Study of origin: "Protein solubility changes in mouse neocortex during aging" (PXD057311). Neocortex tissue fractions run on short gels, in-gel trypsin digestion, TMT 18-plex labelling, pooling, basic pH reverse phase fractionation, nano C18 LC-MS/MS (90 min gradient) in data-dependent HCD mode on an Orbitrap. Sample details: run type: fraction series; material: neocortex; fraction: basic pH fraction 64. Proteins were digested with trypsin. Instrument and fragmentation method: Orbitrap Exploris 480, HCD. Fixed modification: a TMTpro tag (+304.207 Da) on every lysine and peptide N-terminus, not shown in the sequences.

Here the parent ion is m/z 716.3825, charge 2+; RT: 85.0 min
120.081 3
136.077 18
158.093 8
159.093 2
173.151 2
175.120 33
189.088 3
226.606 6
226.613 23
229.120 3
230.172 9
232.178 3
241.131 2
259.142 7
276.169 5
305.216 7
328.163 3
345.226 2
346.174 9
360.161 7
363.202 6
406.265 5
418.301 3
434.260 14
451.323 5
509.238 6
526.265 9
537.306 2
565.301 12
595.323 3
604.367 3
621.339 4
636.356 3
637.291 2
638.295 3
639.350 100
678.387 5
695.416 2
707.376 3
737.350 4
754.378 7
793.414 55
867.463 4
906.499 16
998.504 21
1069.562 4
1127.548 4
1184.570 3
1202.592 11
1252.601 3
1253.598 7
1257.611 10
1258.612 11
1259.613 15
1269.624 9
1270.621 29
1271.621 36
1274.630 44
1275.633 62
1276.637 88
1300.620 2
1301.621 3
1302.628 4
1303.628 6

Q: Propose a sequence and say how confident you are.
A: EMIDIYSTR (confidence 0.99)

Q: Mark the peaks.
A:
136.077	Y immonium
158.093	y1-17
175.120	y1
189.088	int(ST)
229.120	int(ID)
259.142	y2-17
276.169	y2
305.216	whole tag
346.174	y3-17
360.161	int(MID)
363.202	y3
406.265	a1
434.260	b1
509.238	y4-17
526.265	y4
537.306	a2
565.301	b2
621.339	y5-18
639.350	y5
678.387	b3
707.376	p-18(2+)
737.350	y6-17
754.378	y6
793.414	b4
867.463	y7
906.499	b5
998.504	y8
1069.562	b6

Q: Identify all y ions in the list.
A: y1, y2, y3, y4, y5, y6, y7 and y8.

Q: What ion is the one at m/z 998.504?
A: m/z: 998.504 | Ion: y8 | Description: the last 8 residues (MIDIYSTR), charge 1+

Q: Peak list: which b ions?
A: b1, b2, b3, b4, b5 and b6.